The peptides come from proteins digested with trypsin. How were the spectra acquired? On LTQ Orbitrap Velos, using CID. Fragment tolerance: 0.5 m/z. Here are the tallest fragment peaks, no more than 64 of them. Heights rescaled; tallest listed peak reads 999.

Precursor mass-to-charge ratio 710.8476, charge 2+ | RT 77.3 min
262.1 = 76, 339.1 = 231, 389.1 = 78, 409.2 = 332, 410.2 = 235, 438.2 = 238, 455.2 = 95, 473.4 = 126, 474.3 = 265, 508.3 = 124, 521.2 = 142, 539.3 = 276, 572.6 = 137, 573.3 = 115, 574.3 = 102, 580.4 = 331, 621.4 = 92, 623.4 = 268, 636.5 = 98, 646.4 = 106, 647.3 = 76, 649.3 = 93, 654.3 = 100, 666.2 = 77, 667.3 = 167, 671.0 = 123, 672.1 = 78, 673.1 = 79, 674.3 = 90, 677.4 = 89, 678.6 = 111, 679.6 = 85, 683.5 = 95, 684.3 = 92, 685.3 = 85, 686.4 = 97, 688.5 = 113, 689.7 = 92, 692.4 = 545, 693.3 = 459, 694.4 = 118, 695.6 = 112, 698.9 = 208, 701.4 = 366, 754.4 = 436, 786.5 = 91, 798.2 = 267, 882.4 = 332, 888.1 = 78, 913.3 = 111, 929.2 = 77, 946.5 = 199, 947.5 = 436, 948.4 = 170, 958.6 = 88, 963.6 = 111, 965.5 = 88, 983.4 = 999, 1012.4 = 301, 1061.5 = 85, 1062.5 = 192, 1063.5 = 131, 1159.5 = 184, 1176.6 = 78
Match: (-17.03)-QLNVTQMDVFSR
Estimated probability: 99%
PTMs: cyclisation to pyroglutamate on the N-terminus
Formula: C61H97N17O20S
Calculated monoisotopic mass: 1419.6816 Da
Mass error: -0.7 ppm
Bond coverage: 8 of 11
Observed mass: 1419.681 Da
Residues whose order the peaks leave open: Q1-N3, S11-R12
Peak identities:
y2+: 262.1
b3+: 339.1
y3+: 409.2
b4+: 438.2
y4+: 508.3
b5-H2O+: 521.2
b5+: 539.3
y5+: 623.4
b6-H2O+: 649.3
b6+: 667.3
parent-H2O++: 701.4
y6+: 754.4
b7+: 798.2
y7+: 882.4
b8+: 913.3
y8+: 983.4
b9+: 1012.4
b10+: 1159.5